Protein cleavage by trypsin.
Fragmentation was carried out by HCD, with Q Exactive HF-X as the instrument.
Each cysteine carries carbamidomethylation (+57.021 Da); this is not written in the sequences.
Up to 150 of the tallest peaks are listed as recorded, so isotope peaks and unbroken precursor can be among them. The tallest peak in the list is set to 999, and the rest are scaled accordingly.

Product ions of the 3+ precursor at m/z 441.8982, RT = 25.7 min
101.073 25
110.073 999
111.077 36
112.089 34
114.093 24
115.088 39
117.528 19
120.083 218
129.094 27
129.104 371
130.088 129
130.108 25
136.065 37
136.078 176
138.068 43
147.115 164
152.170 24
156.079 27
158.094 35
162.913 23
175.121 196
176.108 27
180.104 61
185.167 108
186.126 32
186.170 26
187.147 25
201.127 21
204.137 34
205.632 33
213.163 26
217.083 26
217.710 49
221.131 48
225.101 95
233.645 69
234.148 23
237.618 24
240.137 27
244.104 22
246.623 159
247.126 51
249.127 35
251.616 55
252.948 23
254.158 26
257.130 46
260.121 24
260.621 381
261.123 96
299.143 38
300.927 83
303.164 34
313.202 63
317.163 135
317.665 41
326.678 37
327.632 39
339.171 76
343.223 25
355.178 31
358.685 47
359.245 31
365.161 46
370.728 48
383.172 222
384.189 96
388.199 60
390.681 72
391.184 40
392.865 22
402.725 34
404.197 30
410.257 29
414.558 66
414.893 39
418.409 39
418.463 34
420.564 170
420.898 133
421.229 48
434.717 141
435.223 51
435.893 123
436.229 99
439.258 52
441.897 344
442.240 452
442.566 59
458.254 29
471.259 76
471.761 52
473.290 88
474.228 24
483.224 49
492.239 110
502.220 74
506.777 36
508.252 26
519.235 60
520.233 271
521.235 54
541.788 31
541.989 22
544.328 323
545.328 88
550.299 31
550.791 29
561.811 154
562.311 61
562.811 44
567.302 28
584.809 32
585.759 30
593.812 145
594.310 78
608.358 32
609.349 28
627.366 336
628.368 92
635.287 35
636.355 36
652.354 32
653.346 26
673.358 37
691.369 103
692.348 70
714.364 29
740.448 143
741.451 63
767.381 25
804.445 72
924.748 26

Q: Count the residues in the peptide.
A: The peptide has 12 residues.

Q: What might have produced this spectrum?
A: HSSAHLM(ox)ANALR
How sure: very high, 99%

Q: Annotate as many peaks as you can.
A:
immonium H 110.073
immonium H iso1 111.077
immonium R-NH3 112.089
y1-NH3 158.094
y1 175.121
b2 225.101
b5-H2O++ 251.616
internal-ANA 257.130
b5++ 260.621
b5++ iso1 261.123
b6++ 317.163
b6++ iso1 317.665
a4 355.178
y3 359.245
b4-H2O 365.161
y7-CH4SO++ 370.728
b4 383.172
b7++ 390.681
b7++ iso1 391.184
y7++ 402.725
parent-CH4SO+++ 420.564
parent-CH4SO+++ iso1 420.898
parent-CH4SO+++ iso2 421.229
parent-H2O+++ 435.893
parent-H2O+++ iso1 436.229
y8-CH4SO++ 439.258
parent+++ 441.897
y8++ 471.259
y8++ iso1 471.761
y4 473.290
b9++ 483.224
a5 492.239
b5-H2O 502.220
y9++ 506.777
b5 520.233
b5 iso1 521.235
y5 544.328
y5 iso1 545.328
y10++ 550.299
y11-CH4SO++ 561.811
y11-CH4SO++ iso1 562.311
y11-CH4SO++ iso2 562.811
y11-H2O++ 584.809
y11++ 593.812
y11++ iso1 594.310
y6-CH4SO 627.366
y6-CH4SO iso1 628.368
y6 691.369
y7-CH4SO 740.448
y7-CH4SO iso1 741.451
y7 804.445